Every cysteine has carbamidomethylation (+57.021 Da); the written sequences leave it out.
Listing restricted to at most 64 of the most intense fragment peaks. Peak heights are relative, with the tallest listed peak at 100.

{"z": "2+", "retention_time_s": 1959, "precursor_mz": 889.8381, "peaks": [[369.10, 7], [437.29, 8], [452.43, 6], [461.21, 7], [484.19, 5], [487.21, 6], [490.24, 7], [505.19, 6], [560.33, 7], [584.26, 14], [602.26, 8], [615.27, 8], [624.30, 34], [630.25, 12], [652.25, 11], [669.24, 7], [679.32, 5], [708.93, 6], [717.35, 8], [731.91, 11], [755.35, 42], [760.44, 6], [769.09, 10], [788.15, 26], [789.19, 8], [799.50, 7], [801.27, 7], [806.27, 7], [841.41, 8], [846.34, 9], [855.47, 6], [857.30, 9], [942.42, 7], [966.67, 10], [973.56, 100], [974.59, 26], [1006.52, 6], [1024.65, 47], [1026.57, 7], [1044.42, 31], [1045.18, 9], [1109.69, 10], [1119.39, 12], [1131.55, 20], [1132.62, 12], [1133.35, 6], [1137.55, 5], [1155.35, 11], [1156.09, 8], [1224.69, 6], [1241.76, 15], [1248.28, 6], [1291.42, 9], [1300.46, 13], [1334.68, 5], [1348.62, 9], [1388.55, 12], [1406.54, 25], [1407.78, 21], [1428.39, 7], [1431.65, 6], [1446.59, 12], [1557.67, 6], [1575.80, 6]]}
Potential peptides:
#1 ADGES(+27.99)CSASMMYQEGK (possible)
#2 (+27.99)-ADGESCSASMMYQEGK (unlikely)
Observed mass: 1777.662 Da
Labelled peaks for the leading candidate:
973.56 y8
755.35 y6
624.30 y5
1044.42 y9
974.59 y8 M+1
1406.54 y12
1131.55 y10
1300.46 b12-H2O
1388.55 y12-H2O
1446.59 b13
1132.62 y10 M+1
630.25 b6-H2O
1155.35 b11
1291.42 y11
717.35 b7-H2O
1026.57 y9-H2O
461.21 y4
1428.39 b13-H2O
806.27 b8
1557.67 b14-H2O
487.21 y8^2

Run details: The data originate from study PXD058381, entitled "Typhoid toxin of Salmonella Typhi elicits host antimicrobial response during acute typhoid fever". Derived from Homo sapiens. The protein sample was treated with trypsin for digestion. MS/MS on LTQ Orbitrap Elite, fragmentation by CID. Fragment masses are of low resolution, good to about 0.5 m/z.